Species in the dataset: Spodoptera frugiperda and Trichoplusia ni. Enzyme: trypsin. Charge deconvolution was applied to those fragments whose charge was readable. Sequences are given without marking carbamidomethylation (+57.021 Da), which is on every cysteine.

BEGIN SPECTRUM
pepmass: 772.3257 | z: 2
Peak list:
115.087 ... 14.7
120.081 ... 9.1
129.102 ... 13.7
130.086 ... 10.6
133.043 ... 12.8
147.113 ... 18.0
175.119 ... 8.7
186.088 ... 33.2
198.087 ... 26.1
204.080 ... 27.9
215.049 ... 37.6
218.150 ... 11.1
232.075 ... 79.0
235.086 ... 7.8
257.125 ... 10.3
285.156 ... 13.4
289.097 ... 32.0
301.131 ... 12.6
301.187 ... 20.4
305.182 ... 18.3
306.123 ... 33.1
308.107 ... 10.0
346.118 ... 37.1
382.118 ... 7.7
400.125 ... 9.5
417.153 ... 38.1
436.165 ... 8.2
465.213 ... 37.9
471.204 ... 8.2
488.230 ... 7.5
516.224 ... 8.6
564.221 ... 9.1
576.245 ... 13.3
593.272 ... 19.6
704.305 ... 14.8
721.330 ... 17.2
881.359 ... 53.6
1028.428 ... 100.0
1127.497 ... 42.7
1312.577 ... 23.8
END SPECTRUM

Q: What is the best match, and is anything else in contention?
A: {"ACGQVFCQQCSAK": "99%"}

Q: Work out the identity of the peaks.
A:
* 120.081 = F immonium
* 129.102 = y1-H2O
* 130.086 = y1-NH3
* 133.043 = C(cam) immonium
* 147.113 = y1
* 186.088 = int GQ
* 204.080 = a2
* 218.150 = y2
* 232.075 = b2
* 257.125 = int QQ
* 285.156 = int GQV
* 289.097 = b3
* 305.182 = y3
* 308.107 = int FC
* 346.118 = int CGQ
* 400.125 = b4-NH3
* 417.153 = b4
* 436.165 = int FCQ
* 465.213 = y4
* 488.230 = a5
* 516.224 = b5
* 564.221 = int FCQQ
* 576.245 = y5-NH3
* 593.272 = y5
* 704.305 = y6-NH3
* 721.330 = y6
* 881.359 = y7
* 1028.428 = y8
* 1127.497 = y9
* 1312.577 = y11

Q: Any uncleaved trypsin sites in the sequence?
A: None present.